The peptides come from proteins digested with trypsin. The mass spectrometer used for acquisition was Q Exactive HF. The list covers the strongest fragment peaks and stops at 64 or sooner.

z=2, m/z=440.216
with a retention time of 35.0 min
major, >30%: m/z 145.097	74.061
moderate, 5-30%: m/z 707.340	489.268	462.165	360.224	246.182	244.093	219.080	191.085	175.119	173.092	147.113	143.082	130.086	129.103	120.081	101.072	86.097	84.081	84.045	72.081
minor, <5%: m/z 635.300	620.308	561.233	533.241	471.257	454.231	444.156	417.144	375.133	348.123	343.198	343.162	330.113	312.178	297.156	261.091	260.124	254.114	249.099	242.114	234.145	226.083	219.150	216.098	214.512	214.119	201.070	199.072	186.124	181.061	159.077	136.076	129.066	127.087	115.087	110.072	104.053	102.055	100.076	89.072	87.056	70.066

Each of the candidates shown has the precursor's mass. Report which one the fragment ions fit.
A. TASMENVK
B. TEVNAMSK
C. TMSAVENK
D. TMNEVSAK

Choice A (TASMENVK).

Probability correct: 0.99
Assigned peaks: 72.081 is imm V; 74.061 is a1; 84.045 is imm E-H2O; 84.081 is imm K-NH3; 87.056 is imm N; 102.055 is imm E; 104.053 is imm M; 129.103 is y1-H2O; 130.086 is y1-NH3; 145.097 is a2; 147.113 is y1; 159.077 is int. AS; 173.092 is b2; 186.124 is int. NV-CO; 191.085 is int. SM-CO; 201.070 is int. SM-H2O; 214.119 is int. NV; 216.098 is int. EN-CO; 219.080 is int. SM; 226.083 is int. EN-H2O; 242.114 is b3-H2O; 244.093 is int. EN; 246.182 is y2; 260.124 is b3; 261.091 is int. ME; 330.113 is int. SME-H2O; 343.162 is int. ENV; 343.198 is y3-NH3; 348.123 is int. SME; 360.224 is y3; 375.133 is int. MEN; 462.165 is int. SMEN; 471.257 is y4-H2O; 489.268 is y4; 620.308 is y5; 707.340 is y6